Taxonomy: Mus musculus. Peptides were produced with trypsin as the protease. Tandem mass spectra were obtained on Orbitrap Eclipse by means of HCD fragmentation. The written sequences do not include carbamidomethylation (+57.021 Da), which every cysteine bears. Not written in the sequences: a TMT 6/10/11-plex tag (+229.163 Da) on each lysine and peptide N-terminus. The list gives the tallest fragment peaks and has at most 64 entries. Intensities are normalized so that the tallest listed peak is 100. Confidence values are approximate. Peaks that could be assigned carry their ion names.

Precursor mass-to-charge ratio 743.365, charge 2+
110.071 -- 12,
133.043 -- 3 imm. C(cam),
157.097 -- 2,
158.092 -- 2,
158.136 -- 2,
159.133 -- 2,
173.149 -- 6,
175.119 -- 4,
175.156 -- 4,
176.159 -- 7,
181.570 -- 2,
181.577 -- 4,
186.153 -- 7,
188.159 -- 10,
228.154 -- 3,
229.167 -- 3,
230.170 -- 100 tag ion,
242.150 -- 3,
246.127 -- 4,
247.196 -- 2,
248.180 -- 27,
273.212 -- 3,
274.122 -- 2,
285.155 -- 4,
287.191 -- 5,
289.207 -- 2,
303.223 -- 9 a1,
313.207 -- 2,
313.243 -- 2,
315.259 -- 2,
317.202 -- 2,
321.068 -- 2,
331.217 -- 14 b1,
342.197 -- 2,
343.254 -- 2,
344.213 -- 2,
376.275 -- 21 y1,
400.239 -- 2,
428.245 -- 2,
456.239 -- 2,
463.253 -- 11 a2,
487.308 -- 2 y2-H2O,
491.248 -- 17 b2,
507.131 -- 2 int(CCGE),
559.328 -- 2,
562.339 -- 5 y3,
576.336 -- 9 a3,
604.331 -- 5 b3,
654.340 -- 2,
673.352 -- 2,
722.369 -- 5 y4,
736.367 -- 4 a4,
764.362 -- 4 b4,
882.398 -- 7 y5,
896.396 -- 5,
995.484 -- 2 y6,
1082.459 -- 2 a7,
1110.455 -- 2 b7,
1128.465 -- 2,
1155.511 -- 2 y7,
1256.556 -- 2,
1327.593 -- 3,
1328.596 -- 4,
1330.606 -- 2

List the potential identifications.
#1 TCICCGEK [99%]

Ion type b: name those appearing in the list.
b1, b2, b3, b4 and b7.

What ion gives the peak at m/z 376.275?
mz=376.275; ion=y1; description=the last residue (K), charge 1+